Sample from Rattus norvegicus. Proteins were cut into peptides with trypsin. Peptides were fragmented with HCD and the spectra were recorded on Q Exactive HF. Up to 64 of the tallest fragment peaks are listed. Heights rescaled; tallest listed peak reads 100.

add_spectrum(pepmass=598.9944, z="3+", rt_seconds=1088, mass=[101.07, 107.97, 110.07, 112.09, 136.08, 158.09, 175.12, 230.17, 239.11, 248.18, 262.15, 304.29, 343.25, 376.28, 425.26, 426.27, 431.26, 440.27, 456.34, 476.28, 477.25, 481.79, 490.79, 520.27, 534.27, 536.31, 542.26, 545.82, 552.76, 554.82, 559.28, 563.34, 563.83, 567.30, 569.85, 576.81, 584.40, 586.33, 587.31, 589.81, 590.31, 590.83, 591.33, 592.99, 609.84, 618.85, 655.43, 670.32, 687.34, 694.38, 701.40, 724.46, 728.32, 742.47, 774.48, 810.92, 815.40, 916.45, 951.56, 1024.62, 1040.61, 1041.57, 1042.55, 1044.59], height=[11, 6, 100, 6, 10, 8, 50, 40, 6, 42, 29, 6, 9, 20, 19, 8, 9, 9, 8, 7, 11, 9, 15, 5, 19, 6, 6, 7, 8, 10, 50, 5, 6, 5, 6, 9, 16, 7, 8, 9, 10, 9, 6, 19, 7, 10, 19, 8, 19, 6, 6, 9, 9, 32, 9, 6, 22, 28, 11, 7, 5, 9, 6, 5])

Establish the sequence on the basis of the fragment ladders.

Precursor neutral mass is 1793.961 Da (m/z 598.9944, charge state 3+).

The y ladder begins at 19.018 (water plus a proton) and is read from the C-terminus:
y1 175.12: +156.10 = R
y2 262.15: +87.03 = S
y? 559.28: +297.13 = an unresolved gap
y? 687.34: +128.06 = Q
y? 815.40: +128.06 = Q
y? 916.45: +101.05 = T
Intact peptide (MH+) less the final y ion: 878.52 = an unresolved gap

Take a proton (1.007) as the start and read the b series from the N-terminus:
b1 343.25: +342.24 = L/I with the terminal +229.16
b2 456.34: +113.09 = L/I
b3 584.40: +128.06 = Q
b4 655.43: +71.03 = A
b5 742.47: +87.04 = S

From b 742.47, y 916.45 and the neutral mass: 137.06 = H

Partial sequence: [+229.1629]-LLQASHTQQ<297.13>SR. L stands for leucine or isoleucine, which have the same mass.

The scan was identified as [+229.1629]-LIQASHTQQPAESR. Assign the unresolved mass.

Gap 297.13 -> PAE (297.132)
Total: 1793.959 Da calculated, 1793.961 Da from the precursor.

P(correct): 0.99
Ion assignments:
mz,ion
175.12,y1
262.15,y2
559.28,y5
687.34,y6
815.40,y7
916.45,y8
670.32,y12++
343.25,b1
456.34,b2
584.40,b3
655.43,b4
742.47,b5
440.27,b6++
490.79,b7++
554.82,b8++
618.85,b9++
158.09,y1-NH3
724.46,b5-H2O
431.26,b6-H2O++
481.79,b7-H2O++
545.82,b8-H2O++
609.84,b9-H2O++
694.38,b11-NH3++
592.99,prec-H2O+++
239.11,internal-HT
101.07,Q immonium
110.07,H immonium
112.09,R-NH3 immonium
230.17,cleaved tag